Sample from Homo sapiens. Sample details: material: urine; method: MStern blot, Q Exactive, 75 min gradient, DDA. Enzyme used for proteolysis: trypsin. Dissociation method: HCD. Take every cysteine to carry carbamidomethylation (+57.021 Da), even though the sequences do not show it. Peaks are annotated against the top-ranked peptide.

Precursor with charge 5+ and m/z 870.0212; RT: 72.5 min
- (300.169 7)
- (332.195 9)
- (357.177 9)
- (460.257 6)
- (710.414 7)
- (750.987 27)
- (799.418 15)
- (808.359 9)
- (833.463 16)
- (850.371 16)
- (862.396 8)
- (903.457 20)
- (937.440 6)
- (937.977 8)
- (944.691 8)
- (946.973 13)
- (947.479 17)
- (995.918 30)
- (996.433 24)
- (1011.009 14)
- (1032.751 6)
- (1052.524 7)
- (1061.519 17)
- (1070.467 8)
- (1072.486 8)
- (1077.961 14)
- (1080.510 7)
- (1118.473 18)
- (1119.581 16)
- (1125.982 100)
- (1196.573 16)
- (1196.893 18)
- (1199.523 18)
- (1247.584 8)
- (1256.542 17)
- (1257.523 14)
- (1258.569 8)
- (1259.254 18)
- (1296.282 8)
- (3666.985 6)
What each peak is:
808.359  y6
1118.473  y8
995.918  y17^2+
1125.982  y19^2+
750.987  y19^3+
1199.523  y20^2+
1061.519  y27^3+
332.195  b3
460.257  b4
850.371  y14-NH3^2+
300.169  LW internal
Proposed sequence: AFIQLWAFDAVKGKCVLFPYGGCQGNGNKFYSEKECR via the M+1 peak
How sure: 60%
Competing matches: something unlisted, probability 40%